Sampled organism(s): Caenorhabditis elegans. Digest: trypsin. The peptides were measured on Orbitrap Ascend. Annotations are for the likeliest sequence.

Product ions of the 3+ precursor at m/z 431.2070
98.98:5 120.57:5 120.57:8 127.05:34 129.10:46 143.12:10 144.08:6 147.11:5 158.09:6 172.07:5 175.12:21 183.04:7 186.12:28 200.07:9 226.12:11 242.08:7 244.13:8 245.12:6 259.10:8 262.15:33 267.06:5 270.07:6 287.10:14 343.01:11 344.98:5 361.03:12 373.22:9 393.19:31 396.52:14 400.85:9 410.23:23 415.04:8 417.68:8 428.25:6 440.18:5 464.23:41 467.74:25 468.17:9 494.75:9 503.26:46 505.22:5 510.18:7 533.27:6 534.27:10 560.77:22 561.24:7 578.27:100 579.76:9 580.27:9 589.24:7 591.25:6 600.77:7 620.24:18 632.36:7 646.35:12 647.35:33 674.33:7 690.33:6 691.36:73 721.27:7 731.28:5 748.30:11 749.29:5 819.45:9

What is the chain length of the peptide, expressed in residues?
A total of 11 residues.

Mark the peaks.
| m/z | ion |
|---|---|
| 175.12 | y1 |
| 262.15 | y2 |
| 393.19 | y3 |
| 464.23 | y4 |
| 578.27 | y5 |
| 691.36 | y6 |
| 819.45 | y7 |
| 410.23 | y7^2 |
| 467.74 | y8^2 |
| 503.26 | y9^2 |
| 560.77 | y10^2 |
| 172.07 | b1 |
| 287.10 | b2 |
| 158.09 | y1-NH3 |
| 245.12 | y2-NH3 |
| 561.24 | y5-NH3 |
| 674.33 | y6-NH3 |
| 494.75 | y9-NH3^2 |
| 270.07 | b2-NH3 |
| 144.08 | a1 |
| 259.10 | a2 |
| 244.13 | int. DK |
| 428.25 | int. ADKI |

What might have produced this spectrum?
#1 [Carbamidomethyl]-NDADKINAMSR - fairly high

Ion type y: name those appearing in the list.
y1, y2, y3, y4, y5, y6, y7, y8, y9 and y10.

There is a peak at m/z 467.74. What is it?
The ion y8^2 accounts for m/z 467.74: the last 8 residues (DKINAMSR), charge 2+.

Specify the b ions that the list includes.
b1 and b2.

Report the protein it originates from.
Condensin complex subunit capg-1 (capg-1, G5EFJ4), residues 519 to 529.